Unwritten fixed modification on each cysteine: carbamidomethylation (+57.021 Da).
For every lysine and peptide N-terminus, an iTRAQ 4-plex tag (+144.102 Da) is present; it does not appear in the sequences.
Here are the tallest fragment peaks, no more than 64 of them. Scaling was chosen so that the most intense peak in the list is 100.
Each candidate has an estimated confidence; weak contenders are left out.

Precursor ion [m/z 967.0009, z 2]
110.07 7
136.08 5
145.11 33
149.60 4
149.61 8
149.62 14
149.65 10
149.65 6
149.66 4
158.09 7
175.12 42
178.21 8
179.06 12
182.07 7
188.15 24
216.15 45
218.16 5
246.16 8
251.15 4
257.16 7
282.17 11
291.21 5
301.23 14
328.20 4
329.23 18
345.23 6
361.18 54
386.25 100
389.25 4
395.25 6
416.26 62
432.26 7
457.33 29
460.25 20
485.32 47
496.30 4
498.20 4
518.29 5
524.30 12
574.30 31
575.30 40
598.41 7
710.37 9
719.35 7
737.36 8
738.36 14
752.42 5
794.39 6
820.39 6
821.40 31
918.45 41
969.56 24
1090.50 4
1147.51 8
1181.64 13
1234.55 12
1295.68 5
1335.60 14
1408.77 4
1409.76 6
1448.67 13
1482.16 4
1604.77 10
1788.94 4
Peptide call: AIGVLTSGGDAQGMN[Deamidated]AAVR - 0.99
Elemental formula: C77[13C]3H137N24[15N]O28S
Precursor mass error: +0.8 ppm
Share of listed intensity explained: 56%
Cleavages seen: 13 of 18
Order taken from the database: G9-D10, A11-Q12, G13-N15, A17-V18
Peak labels:
110.07 7 ?
136.08 5 ?
145.11 33 intact tag
149.60 4 ?
149.61 8 ?
149.62 14 ?
149.65 10 ?
149.65 6 ?
149.66 4 ?
158.09 7 y1-NH3
175.12 42 y1
178.21 8 ?
179.06 12 ?
182.07 7 ?
188.15 24 a1
216.15 45 b1
218.16 5 ?
246.16 8 ?
251.15 4 ?
257.16 7 y2-NH3
282.17 11 ?
291.21 5 ?
301.23 14 a2
328.20 4 y3-NH3
329.23 18 b2
345.23 6 y3
361.18 54 ?
386.25 100 b3
389.25 4 ?
395.25 6 ?
416.26 62 y4
432.26 7 ?
457.33 29 a4
460.25 20 ?
485.32 47 b4
496.30 4 ?
498.20 4 ?
518.29 5 ?
524.30 12 ?
574.30 31 ?
575.30 40 ?
598.41 7 b5
710.37 9 ?
719.35 7 y7
737.36 8 ?
738.36 14 ?
752.42 5 ?
794.39 6 ?
820.39 6 ?
821.40 31 ?
918.45 41 y9
969.56 24 ?
1090.50 4 y11
1147.51 8 y12
1181.64 13 ?
1234.55 12 y13
1295.68 5 ?
1335.60 14 y14
1408.77 4 ?
1409.76 6 ?
1448.67 13 y15
1482.16 4 ?
1604.77 10 y17
1788.94 4 ?

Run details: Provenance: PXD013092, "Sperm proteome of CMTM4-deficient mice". Organism(s): Mus musculus. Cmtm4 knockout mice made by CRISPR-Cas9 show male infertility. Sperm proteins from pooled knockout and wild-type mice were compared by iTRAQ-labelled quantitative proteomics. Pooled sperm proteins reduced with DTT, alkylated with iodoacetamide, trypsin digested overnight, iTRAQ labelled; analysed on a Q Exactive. The sample: material: sperm; itraq mix: Cmtm4 knockout and wild type. The protease here was trypsin. Tandem mass spectra were obtained on Q Exactive.